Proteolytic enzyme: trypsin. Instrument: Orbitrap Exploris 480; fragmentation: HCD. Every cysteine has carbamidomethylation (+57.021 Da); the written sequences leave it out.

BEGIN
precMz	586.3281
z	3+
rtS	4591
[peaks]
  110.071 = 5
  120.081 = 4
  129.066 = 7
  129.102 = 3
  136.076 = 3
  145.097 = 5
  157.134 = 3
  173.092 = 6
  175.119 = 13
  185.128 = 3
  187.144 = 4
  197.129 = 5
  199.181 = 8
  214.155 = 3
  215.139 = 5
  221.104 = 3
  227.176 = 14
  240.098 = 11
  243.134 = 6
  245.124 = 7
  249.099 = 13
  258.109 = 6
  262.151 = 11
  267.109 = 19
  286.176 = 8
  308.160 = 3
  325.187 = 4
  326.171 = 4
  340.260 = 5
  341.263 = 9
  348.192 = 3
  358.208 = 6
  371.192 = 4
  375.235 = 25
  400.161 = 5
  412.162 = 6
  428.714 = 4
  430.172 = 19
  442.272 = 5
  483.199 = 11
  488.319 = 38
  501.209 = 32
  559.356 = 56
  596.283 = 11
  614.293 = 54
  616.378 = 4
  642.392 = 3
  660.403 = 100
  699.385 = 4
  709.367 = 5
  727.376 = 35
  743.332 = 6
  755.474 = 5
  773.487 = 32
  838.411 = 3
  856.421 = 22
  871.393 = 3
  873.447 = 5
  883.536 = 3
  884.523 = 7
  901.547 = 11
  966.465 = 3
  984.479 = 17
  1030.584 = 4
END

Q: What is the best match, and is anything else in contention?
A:
#1 EHYAILEQLTALLSR: highly likely, 90%

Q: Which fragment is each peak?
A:
immonium H	110.071
immonium Y	136.076
internal-TA-CO	145.097
internal-AI-CO	157.134
internal-TA	173.092
y1	175.119
internal-AI	185.128
internal-LT-CO	187.144
internal-LT-H2O	197.129
internal-IL-CO	199.181
internal-LT	215.139
internal-IL	227.176
internal-EQ-H2O	240.098
internal-LE	243.134
y2-NH3	245.124
b2-H2O	249.099
internal-EQ	258.109
y2	262.151
b2	267.109
internal-LTA	286.176
internal-YAI	348.192
y3-NH3	358.208
internal-LEQ	371.192
y3	375.235
b3-H2O	412.162
b7²⁺	428.714
b3	430.172
y8-H2O²⁺	442.272
b4-H2O	483.199
y4	488.319
b4	501.209
y5	559.356
b5-H2O	596.283
b5	614.293
y6-H2O	642.392
y6	660.403
a6	699.385
b6-H2O	709.367
b6	727.376
y7-H2O	755.474
y7	773.487
b7-H2O	838.411
b7	856.421
y8-H2O	883.536
y8-NH3	884.523
y8	901.547
b8-H2O	966.465
b8	984.479
y9	1030.584

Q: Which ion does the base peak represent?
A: Peak m/z 660.403 -> y6: the last 6 residues (TALLSR), charge 1+.

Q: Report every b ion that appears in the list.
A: b2, b3, b4, b5, b6, b7 and b8.